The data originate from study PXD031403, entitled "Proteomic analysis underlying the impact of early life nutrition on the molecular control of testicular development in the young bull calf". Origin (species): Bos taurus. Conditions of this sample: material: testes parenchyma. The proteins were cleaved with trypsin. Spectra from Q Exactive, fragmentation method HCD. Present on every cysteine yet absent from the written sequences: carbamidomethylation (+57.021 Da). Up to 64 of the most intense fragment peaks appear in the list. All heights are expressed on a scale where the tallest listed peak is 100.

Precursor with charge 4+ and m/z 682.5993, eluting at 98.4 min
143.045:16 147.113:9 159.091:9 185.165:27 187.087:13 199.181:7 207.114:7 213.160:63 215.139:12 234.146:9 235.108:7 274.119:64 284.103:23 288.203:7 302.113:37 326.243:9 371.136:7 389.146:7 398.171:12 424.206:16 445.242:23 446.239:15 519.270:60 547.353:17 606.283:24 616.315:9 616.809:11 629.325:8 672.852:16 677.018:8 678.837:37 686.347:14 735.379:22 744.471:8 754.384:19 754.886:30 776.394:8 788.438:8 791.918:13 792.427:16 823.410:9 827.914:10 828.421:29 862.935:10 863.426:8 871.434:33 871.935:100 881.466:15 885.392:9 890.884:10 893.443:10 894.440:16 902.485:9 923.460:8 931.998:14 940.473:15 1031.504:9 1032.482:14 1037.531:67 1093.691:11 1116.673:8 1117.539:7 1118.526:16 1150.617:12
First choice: LAQENDVDFILLGGDLFHENKPSR, 0.60
Neutral mass: 2726.368 Da
Peak annotations: 678.837 = y12^2+ | 735.379 = y13^2+ +L | 791.918 = y14^2+ +L | 885.392 = b8 | 1032.482 = b9 +F